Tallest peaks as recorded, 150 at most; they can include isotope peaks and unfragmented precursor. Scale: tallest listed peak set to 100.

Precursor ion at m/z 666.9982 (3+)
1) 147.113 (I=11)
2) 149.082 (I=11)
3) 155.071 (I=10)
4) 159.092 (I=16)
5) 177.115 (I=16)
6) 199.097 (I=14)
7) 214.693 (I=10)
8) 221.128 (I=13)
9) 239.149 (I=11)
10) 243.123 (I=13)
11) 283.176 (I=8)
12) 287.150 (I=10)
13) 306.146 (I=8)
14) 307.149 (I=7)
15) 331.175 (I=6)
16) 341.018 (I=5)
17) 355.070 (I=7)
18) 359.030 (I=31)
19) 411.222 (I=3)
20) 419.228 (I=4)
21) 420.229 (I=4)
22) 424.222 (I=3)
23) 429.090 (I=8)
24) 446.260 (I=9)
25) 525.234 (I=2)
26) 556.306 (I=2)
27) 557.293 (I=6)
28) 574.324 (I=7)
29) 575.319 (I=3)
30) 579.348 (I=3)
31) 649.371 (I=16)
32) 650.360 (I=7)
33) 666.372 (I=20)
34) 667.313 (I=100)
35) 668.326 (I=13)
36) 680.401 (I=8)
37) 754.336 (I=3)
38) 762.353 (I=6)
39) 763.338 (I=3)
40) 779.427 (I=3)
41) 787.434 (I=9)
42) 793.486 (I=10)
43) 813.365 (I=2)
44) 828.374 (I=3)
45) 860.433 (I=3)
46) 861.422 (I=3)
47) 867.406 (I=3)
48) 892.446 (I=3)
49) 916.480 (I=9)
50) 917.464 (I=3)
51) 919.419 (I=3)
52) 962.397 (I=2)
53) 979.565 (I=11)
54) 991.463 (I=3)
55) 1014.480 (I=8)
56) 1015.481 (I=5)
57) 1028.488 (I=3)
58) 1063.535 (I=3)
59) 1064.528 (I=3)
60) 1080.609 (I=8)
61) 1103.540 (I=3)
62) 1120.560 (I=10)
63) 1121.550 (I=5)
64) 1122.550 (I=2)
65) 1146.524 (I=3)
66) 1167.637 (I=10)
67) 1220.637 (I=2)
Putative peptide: NTSYNLSVGFENVQGLEK
Confidence in the match: fairly high, 90%
PTMs: none; Molecular formula: C87H135N23O31; Calculated monoisotopic mass: 1997.9694 Da; Protein: FACT complex subunit (PF3D7_0517400, Q8I3T4); Species: Plasmodium falciparum; Neutral mass: 1997.973 Da
Fragment matches: 147.11 -> y1, 446.26 -> y4, 556.31 -> y5-18, 557.29 -> y5-17, 574.32 -> y5, 762.35 -> b7-18, 763.34 -> b7-17, 787.43 -> y7, 861.42 -> b8-18, 892.45 -> y16^2, 916.48 -> y8, 919.42 -> b9-17, 1063.54 -> y9, 1103.54 -> y10-17, 1120.56 -> y10

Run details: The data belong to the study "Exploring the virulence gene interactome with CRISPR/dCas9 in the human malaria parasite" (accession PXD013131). The analysed material came from Plasmodium falciparum 3D7. Sample details: strain: 3D7. Cleavage enzyme: trypsin. For these measurements the instrument was Q Exactive HF-X and fragmentation was done by HCD.